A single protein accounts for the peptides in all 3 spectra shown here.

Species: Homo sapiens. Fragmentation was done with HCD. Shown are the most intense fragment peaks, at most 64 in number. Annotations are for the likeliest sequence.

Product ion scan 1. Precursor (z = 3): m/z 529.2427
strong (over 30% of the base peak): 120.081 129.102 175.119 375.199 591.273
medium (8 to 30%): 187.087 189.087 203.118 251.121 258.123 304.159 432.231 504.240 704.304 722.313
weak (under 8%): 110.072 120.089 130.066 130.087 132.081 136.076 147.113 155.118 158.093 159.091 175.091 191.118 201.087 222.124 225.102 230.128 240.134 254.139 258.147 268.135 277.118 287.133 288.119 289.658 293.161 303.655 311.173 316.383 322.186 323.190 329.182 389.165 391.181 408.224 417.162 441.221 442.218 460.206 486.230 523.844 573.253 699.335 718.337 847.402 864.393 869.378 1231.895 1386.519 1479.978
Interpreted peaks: 120.081 -> imm. F | 158.093 -> y1-NH3 | 159.091 -> imm. W | 175.119 -> y1 | 201.087 -> internal EA | 230.128 -> internal AW-CO | 240.134 -> b2-H2O | 258.123 -> internal AW | 258.147 -> b2 | 287.133 -> y2-NH3 | 288.119 -> internal SEA | 304.159 -> y2 | 311.173 -> b3-H2O | 329.182 -> b3 | 375.199 -> y3 | 389.165 -> internal AWM | 417.162 -> internal SEAE | 486.230 -> y4-H2O | 504.240 -> y4 | 591.273 -> y5 | 699.335 -> b6-H2O | 704.304 -> y6-H2O | 722.313 -> y6 | 869.378 -> y7
Best candidate: EKAWMAFMSEAER
Confidence in the match: very strong, 98%

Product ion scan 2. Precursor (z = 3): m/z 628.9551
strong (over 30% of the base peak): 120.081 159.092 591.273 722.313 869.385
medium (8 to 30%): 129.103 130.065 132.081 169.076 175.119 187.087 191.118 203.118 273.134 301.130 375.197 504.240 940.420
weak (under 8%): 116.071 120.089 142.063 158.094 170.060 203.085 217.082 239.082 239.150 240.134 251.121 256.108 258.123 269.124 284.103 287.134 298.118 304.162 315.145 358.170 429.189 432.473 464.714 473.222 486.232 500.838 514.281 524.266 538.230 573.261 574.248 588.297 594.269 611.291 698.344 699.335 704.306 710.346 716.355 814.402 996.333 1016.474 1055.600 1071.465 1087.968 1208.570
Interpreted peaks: 120.081 -> imm. F | 158.094 -> y1-NH3 | 159.092 -> imm. W | 175.119 -> y1 | 203.085 -> internal MA | 217.082 -> internal SE | 258.123 -> internal AW | 287.134 -> y2-NH3 | 304.162 -> y2 | 358.170 -> y3-NH3 | 375.197 -> y3 | 464.714 -> b8-NH3^2 | 473.222 -> b8^2 | 486.232 -> y4-H2O | 504.240 -> y4 | 573.261 -> y5-H2O | 574.248 -> y5-NH3 | 591.273 -> y5 | 704.306 -> y6-H2O | 722.313 -> y6 | 814.402 -> b7 | 869.385 -> y7 | 940.420 -> y8 | 1016.474 -> b9 | 1071.465 -> y9
Best candidate: (+42.01)-GTVEKAWMAFMSEAER
Confidence in the match: strong, 90%

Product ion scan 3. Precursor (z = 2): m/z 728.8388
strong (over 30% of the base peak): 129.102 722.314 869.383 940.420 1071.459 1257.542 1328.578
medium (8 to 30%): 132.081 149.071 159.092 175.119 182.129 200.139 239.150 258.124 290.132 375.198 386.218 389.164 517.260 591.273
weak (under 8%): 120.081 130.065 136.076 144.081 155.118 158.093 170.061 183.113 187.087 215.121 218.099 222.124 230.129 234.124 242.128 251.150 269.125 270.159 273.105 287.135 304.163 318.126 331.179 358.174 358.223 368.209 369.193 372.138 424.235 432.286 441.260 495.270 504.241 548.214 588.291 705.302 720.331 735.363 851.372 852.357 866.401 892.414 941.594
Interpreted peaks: 120.081 -> imm. F | 158.093 -> y1-NH3 | 159.092 -> imm. W | 175.119 -> y1 | 182.129 -> b2-H2O | 183.113 -> b2-NH3 | 200.139 -> b2 | 230.129 -> internal AW-CO | 258.124 -> internal AW | 287.135 -> y2-NH3 | 290.132 -> internal WM-CO | 304.163 -> y2 | 318.126 -> internal WM | 358.174 -> y3-NH3 | 358.223 -> a3 | 368.209 -> b3-H2O | 369.193 -> b3-NH3 | 375.198 -> y3 | 386.218 -> b3 | 389.164 -> internal AWM | 504.241 -> y4 | 517.260 -> b4 | 588.291 -> b5 | 591.273 -> y5 | 720.331 -> precursor-NH3^2 | 722.314 -> y6 | 735.363 -> b6 | 851.372 -> y7-H2O | 852.357 -> y7-NH3 | 866.401 -> b7 | 869.383 -> y7 | 940.420 -> y8 | 1071.459 -> y9 | 1257.542 -> y10 | 1328.578 -> y11
Best candidate: KAWMAFMSEAER
Confidence in the match: very strong, 99%

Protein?
Protein kinase C and casein kinase substrate in neurons protein 2 (PACSIN2, Q9UNF0).

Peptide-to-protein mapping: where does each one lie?
GTVEKAWMAFMSEAER (77-92), EKAWMAFMSEAER (80-92), KAWMAFMSEAER (81-92).

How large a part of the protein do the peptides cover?
Together they cover 16 out of 486 residues (3%).